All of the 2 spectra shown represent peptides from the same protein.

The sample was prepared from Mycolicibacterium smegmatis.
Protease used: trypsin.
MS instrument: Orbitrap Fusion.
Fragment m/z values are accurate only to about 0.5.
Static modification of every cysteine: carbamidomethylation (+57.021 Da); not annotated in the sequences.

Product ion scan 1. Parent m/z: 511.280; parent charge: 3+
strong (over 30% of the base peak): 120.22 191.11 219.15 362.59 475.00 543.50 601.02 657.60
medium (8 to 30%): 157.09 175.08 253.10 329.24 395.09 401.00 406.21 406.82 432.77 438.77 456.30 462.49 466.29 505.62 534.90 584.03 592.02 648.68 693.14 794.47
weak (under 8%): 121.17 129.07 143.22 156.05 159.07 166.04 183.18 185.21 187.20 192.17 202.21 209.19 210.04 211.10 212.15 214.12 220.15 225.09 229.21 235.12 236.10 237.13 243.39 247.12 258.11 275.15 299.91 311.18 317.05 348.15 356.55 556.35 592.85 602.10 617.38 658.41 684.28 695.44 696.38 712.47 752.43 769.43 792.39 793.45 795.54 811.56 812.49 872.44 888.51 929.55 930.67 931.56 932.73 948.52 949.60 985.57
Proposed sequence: FALDHHVNLRPGR
Certainty: 99%
Alternative assignments: none
Peaks accounted for: imm(F) = 120.22, y1-H2O = 157.09, y1 = 175.08, a2 = 191.11, b2 = 219.15, y3 = 329.24, y9^3+ = 362.59, y10^3+ = 401.00, y7^2+ = 406.21, y11^3+ = 438.77, y12^3+ = 462.49, y8^2+ = 475.00, precursor-H2O^3+ = 505.62, y9^2+ = 543.50, y10-H2O^2+ = 592.02, y10^2+ = 601.02, y11^2+ = 657.60, y12^2+ = 693.14, y6 = 712.47, y7-NH3 = 794.47, y7-NH3 isotope = 795.54, y7 = 811.56, y7 isotope = 812.49, y8 = 948.52, y8 isotope = 949.60

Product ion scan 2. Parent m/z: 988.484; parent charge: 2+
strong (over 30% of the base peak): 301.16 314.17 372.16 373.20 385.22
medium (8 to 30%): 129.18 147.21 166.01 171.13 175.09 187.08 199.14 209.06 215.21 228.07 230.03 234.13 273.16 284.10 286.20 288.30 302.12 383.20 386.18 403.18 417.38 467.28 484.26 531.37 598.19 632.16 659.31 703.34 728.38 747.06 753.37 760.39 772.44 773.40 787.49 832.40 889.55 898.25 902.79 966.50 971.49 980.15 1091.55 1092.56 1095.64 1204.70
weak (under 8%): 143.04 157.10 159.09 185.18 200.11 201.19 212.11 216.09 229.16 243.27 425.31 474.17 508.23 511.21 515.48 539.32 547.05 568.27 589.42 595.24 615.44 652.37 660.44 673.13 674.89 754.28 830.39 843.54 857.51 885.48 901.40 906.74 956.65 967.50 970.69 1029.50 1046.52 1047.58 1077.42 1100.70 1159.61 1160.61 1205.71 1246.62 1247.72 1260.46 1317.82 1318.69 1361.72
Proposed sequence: YHATGELLSDETIEELR
Certainty: 99%
Alternative assignments: none
Peaks accounted for: y1-H2O = 157.10, y1 = 175.09, a2 = 273.16, y2 = 288.30, b2 = 301.16, b3 = 372.16, y3 = 417.38, b6 or y5 = 659.31, y6 = 760.39, b7 = 772.44, a8 = 857.51, b8 = 885.48, y7 = 889.55, y9 = 1091.55, y9 isotope = 1092.56, y10 = 1204.70, y10 isotope = 1205.71

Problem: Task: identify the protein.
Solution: 3-isopropylmalate dehydrogenase (leuB, I7G821).

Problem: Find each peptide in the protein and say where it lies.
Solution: YHATGELLSDETIEELR (46-62), FALDHHVNLRPGR (92-104).

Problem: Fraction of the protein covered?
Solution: They cover 9% of the protein, 30 of its 340 residues.